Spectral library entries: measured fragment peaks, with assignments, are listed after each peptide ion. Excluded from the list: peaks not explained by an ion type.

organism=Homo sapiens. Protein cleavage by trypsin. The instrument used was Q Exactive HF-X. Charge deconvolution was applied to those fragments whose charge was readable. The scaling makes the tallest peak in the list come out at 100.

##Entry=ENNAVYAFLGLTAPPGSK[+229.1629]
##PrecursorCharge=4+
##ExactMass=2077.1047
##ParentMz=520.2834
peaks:
102.055 = 3 (a1)
120.081 = 53 (Imm-F)
136.076 = 19 (Imm-Y)
141.103 = 3 (int(AP-CO))
143.118 = 10 (int(AV-CO))
155.082 = 6 (int(PG))
169.098 = 2 (int(AP))
171.113 = 7 (int(AV))
173.093 = 2 (int(TA))
186.088 = 2 (int(NA))
191.119 = 2 (int(AF-CO))
195.113 = 2 (int(PP))
207.114 = 2 (int(YA-CO))
219.114 = 2 (int(AF))
226.083 = 4 (b2-H2O)
229.094 = 3 (int(NN))
230.171 = 20 (whole tag)
233.166 = 3 (int(FL-CO))
235.109 = 3 (int(YA))
244.094 = 4 (b2)
254.151 = 23 (int(GLT-H2O))
261.161 = 3 (int(FL))
272.161 = 8 (int(GLT))
300.131 = 6 (int(NNA))
318.182 = 2 (int(FLG))
334.177 = 2 (int(AVY))
340.126 = 15 (b3-H2O)
341.111 = 3 (b3-NH3)
343.198 = 3 (int(GLTA))
358.137 = 5 (b3)
376.277 = 14 (y1)
382.176 = 3 (int(YAF))
399.200 = 2 (int(NNAV))
411.164 = 12 (b4-H2O)
412.148 = 3 (b4-NH3)
429.174 = 8 (b4)
463.309 = 13 (y2)
502.321 = 3 (y3-H2O)
510.232 = 4 (b5-H2O)
511.214 = 3 (b5-NH3)
528.243 = 3 (b5)
599.373 = 10 (y4-H2O)
617.384 = 100 (y4)
696.427 = 7 (y5-H2O)
714.437 = 86 (y5)
745.317 = 3 (b7-NH3)
762.344 = 2 (b7)
Assignment confidence: high, 99%